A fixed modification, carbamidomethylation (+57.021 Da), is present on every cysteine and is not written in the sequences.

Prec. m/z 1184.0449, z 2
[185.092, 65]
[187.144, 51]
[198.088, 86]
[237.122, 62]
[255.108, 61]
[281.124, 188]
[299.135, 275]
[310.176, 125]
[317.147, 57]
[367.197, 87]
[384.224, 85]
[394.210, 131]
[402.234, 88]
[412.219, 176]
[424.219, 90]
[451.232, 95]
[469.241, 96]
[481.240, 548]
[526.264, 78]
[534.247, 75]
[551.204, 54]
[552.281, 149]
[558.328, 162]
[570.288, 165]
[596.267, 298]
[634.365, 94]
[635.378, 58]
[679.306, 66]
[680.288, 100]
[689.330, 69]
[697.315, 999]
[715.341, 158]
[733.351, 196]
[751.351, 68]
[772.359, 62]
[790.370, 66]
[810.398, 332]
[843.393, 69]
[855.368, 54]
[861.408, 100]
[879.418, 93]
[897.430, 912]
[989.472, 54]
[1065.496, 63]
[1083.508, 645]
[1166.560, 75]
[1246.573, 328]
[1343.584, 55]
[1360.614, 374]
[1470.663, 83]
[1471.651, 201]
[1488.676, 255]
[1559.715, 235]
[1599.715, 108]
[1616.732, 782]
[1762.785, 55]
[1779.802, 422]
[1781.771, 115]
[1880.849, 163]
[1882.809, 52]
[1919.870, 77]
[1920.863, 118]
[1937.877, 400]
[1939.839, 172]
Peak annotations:
- 697.315: y6
- 897.430: y8
- 1616.732: y14
- 1083.508: y9
- 481.240: y4
- 1779.802: y15
- 1937.877: y17
- 1360.614: y11
- 810.398: y7
- 1246.573: y10
- 596.267: y5
- 299.135: b4-H2O
- 1488.676: y12
- 1559.715: y13
- 1471.651: y12-NH3
- 733.351: b8-H2O
- 412.219: b5-H2O
- 570.288: b7-H2O
- 1880.849: y16
- 310.176: y2
- 1920.863: y17-H2O isotope
- 1599.715: y14-NH3
- 680.288: y6-NH3
- 861.408: b10-H2O
- 469.241: b6-H2O
- 879.418: b10
- 424.219: y3
- 198.088: b3-H2O
- 1470.663: b14
- 1919.870: y17-H2O
- 679.306: y6-H2O
- 790.370: b9-H2O
- 1065.496: y9-H2O
- 317.147: b4
- 1343.584: y11-NH3
- 989.472: b11-H2O
Interpretation: GGTTLGTYGAQNYWSITDGNYK (99%)
Error: -2.6 ppm; Cleavages seen: 17 of 21; Protein: Outer membrane protein (PBR_0732, D8DT53); Location: 280-301; Protein's organism: Segatella baroniae; Observed mass: 2366.075 Da

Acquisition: Taxonomy: Segatella baroniae B14. Experimental condition: strain: B14; material: cells; medium: M2-B. The digesting enzyme was trypsin. Instrument used: Q Exactive HF. Fragmentation used: HCD.